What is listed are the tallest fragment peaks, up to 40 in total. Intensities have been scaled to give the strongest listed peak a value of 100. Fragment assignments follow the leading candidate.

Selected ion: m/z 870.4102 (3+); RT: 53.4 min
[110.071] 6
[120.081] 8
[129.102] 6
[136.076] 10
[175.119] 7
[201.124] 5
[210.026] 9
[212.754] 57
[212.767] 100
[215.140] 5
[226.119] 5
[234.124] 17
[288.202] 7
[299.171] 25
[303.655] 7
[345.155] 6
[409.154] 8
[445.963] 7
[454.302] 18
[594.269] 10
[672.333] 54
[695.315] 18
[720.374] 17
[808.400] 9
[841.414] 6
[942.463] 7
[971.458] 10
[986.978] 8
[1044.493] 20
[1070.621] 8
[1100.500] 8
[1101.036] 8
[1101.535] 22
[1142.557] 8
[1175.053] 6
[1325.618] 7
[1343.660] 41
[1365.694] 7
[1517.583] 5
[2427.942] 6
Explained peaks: 120.081 [imm F], 136.076 [imm Y], 175.119 [y1], 234.124 [a2], 345.155 [b3-CH4SO], 409.154 [b3], 594.269 [y5], 695.315 [y6], 808.400 [y7], 971.458 [y8], 986.978 [y16²⁺], 1044.493 [y17²⁺], 1100.500 [y9], 1101.036 [y18²⁺], 1325.618 [y11]
Sequence: NFM(ox)IDTYRLNPQEYLTSTAC(cam)R, very strong
Formula: C112H173N31O37S2 | Theoretical neutral mass: 2608.2050 Da | Precursor mass error: +1.4 ppm | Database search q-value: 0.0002

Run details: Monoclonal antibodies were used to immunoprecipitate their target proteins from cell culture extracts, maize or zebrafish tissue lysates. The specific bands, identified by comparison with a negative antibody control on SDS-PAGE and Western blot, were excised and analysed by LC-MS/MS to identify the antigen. Conditions of this sample: material: SDS-PAGE gel band of immunoprecipitate; treatment: immunoprecipitation with monoclonal antibody; extract: antibody pull-down, in-gel digest. The proteins underwent trypsin digestion. MS2 fragmentation method: HCD.